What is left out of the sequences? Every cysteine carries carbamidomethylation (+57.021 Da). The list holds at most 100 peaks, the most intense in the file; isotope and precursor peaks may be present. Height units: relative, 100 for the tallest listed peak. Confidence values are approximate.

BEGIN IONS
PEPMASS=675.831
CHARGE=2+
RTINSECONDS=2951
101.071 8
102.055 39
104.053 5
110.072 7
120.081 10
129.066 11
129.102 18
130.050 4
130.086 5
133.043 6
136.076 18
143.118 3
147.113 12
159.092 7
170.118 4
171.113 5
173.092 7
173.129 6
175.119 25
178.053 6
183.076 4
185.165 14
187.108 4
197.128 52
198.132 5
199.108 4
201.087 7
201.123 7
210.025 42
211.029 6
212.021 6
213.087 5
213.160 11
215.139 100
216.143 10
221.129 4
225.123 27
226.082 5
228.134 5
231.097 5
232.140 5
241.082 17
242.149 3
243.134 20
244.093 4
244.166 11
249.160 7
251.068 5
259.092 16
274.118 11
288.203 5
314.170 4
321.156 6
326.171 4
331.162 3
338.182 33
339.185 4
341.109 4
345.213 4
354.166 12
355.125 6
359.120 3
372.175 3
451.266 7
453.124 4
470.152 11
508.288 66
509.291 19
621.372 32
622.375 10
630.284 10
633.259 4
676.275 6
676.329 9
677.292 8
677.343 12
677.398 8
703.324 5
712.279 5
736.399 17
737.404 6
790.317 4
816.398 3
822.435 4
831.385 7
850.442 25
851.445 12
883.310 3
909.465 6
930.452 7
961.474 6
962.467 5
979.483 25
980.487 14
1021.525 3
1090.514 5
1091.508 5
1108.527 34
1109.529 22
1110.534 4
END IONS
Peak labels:
175.119 → y_1+
338.182 → y_2+
451.266 → y_3+
508.288 → y_4+
621.372 → y_5+
736.399 → y_6+
850.442 → y_7+
979.483 → y_8+
1108.527 → y_9+
243.134 → b_2+
372.175 → b_3+
321.156 → y_2-NH3+
961.474 → y_8-H2O+
1090.514 → y_9-H2O+
1091.508 → y_9-NH3+
225.123 → b_2-H2O+
354.166 → b_3-H2O+
712.279 → b_6-H2O+
102.055 → a_1+
215.139 → a_2+
143.118 → IG-CO internal
171.113 → IG internal
226.082 → EN-H2O internal
231.097 → EE-CO internal
241.082 → EE-H2O internal
244.093 → EN internal
259.092 → EE internal
341.109 → END-H2O internal
359.120 → END internal
136.076 → imm Y
216.143 → a_2+ isotope
339.185 → y_2+ isotope
509.291 → y_4+ isotope
622.375 → y_5+ isotope
737.404 → y_6+ isotope
851.445 → y_7+ isotope
980.487 → y_8+ isotope
1109.529 → y_9+ isotope
1110.534 → y_9+ 2nd isotope
Proposed sequence: EIEENDIGIYR
Est. probability: 99%
Elemental formula: C58H91N15O22
Calculated mass: 1349.6463 Da
Intensity explained: 58%
Cleavages seen: 9 of 10
Neutral mass: 1349.647 Da

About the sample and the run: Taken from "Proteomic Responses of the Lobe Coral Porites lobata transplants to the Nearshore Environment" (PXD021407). The sample was prepared from Porites lobata. Reciprocal transplant experiment with lobe coral colonies from a polluted nearshore site and a less polluted offshore site, testing whether the populations are locally adapted. Fragments of three colonies per population were back- or cross-transplanted for 30 days (4 origin-by-site treatments) and the coral host proteome was compared. Sample details: material: coral fragment; extract: host S9 post-mitochondrial protein fraction, tryptic digest. Peptides were produced with trypsin as the protease. Precursors were fragmented using HCD; instrument: Q Exactive.